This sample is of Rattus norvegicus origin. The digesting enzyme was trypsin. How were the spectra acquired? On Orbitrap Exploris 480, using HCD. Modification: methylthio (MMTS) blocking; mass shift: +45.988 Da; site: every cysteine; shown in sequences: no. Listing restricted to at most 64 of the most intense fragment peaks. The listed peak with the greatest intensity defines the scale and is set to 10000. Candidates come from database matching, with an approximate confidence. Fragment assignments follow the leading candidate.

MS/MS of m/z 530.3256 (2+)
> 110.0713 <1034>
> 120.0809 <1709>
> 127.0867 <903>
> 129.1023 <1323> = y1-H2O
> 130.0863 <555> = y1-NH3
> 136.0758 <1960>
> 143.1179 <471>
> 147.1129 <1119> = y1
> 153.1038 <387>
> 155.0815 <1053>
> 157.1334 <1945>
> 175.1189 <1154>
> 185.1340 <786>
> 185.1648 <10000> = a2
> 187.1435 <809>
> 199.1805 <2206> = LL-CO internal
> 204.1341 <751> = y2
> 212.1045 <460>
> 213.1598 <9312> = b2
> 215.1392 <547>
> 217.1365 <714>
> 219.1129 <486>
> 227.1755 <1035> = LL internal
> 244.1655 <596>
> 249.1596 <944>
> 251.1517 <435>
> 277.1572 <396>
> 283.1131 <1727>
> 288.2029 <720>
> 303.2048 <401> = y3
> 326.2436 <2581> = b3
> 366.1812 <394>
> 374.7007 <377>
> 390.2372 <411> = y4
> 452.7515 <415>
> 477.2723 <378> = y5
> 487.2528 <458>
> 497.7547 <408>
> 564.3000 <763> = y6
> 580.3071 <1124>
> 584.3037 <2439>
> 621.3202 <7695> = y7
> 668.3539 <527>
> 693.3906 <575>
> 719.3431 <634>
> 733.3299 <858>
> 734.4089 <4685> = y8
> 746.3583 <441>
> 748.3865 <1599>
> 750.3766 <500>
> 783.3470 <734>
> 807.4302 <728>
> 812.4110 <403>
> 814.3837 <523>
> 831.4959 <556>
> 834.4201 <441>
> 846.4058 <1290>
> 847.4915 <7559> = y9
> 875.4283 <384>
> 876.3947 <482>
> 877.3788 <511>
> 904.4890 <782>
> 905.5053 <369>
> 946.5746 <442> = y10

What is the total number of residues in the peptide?
A total of 11 residues.

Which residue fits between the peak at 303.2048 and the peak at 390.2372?
Gap: 87.0324 | Match: serine (S) | Residue mass: 87.0320

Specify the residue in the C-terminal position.
K (lysine).

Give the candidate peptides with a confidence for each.
LVLLGSSSVGK
Reliability: almost certain